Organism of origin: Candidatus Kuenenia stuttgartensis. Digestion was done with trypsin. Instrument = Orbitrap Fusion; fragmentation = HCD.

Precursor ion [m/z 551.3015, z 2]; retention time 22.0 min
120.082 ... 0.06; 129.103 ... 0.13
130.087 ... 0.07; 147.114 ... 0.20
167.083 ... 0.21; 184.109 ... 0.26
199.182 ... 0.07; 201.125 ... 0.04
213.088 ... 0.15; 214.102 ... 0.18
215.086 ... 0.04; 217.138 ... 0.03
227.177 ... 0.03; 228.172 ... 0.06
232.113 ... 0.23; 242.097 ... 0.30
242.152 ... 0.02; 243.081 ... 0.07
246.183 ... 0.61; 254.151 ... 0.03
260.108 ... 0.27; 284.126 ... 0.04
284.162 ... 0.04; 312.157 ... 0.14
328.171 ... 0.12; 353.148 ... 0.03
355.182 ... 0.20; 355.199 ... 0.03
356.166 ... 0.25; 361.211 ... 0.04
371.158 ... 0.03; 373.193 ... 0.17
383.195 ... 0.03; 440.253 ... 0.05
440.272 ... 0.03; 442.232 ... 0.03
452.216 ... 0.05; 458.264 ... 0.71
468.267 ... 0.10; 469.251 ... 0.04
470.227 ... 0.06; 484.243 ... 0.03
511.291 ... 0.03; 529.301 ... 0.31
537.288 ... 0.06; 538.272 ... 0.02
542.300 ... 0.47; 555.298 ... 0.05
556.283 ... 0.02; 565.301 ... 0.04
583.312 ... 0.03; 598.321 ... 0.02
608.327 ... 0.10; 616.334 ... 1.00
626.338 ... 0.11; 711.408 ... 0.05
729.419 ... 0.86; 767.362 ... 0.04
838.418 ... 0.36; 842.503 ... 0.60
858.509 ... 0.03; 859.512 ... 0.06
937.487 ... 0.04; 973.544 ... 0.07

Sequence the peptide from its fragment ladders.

A precursor at m/z 551.3015 with charge 2+ means a neutral mass of 1100.588 Da.

The y series goes from the C-terminus, and its starting value is water plus a proton (19.018):
y1 147.114: +128.096 = K
y2 246.183: +99.069 = V
y3 361.211: +115.028 = D
y4 458.264: +97.053 = P
y5 529.301: +71.037 = A
y6 616.334: +87.033 = S
y7 729.419: +113.085 = L/I
y8 842.503: +113.084 = L/I
y9 973.544: +131.041 = M
What remains between the final y ion and the whole peptide (MH+)? 128.05 = Q

We read the b series from the N-terminus, starting from a proton (1.007):
b2 260.108: +259.101 = a gap that fits C(+57.02) + V, or M + Q (order open)
b3 373.193: +113.085 = L/I

Assigned peptide QMILSAPDVK, theoretical mass 1100.590 Da. Telling L from I takes more than these masses.

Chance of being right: 0.99
Peak annotations:
129.103: y1-18
130.087: y1-17
147.114: y1
199.182: internal IL-28
201.125: internal LS
213.088: internal PD
227.177: internal IL
228.172: y2-18
232.113: a2
242.097: b2-18
243.081: b2-17
246.183: y2
260.108: b2
284.126: internal APD
312.157: internal PDV
355.182: b3-18
356.166: b3-17
361.211: y3
371.158: internal SAPD
373.193: b3
383.195: internal APDV
440.253: y4-18
458.264: y4
468.267: b4-18
469.251: b4-17
511.291: y5-18
529.301: y5
542.300: precursor-18^2+
555.298: b5-18
556.283: b5-17
598.321: y6-18
616.334: y6
626.338: b6-18
711.408: y7-18
729.419: y7
838.418: b8-18
842.503: y8
937.487: b9-18
973.544: y9